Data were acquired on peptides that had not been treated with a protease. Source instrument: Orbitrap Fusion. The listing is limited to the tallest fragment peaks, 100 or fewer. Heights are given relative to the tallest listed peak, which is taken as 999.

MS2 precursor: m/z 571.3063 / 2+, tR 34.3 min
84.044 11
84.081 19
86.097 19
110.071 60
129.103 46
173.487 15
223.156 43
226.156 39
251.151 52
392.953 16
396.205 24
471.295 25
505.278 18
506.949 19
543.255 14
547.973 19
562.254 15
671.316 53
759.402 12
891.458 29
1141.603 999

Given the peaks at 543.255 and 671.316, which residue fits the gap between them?
The distance between the peaks is 128.061, which fits the residue mass of glutamine (Q), 128.059.

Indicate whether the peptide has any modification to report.
No reportable modification.

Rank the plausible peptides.
  HLYEQPKIN (0.99)

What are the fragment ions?
Imm-E-H2O = 84.044; Imm-K-NH3 = 84.081; Imm-L/I = 86.097; Imm-H = 110.071; a2 = 223.156; b2 = 251.151; b3-H2O = 396.205; y4 = 471.295; b8^2+ = 505.278; b4 = 543.255; b5 = 671.316; y7 = 891.458; parent = 1141.603

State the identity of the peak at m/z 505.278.
At m/z 505.278: b8^2+, corresponding to the first 8 residues (HLYEQPKI), charge 2+.

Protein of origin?
Proline-rich nuclear receptor coactivator 1 (PNRC1, Q12796), residues 204 to 212.

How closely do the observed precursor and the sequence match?
Taking 571.3037 as the calculated m/z, the error equals +4.6 ppm.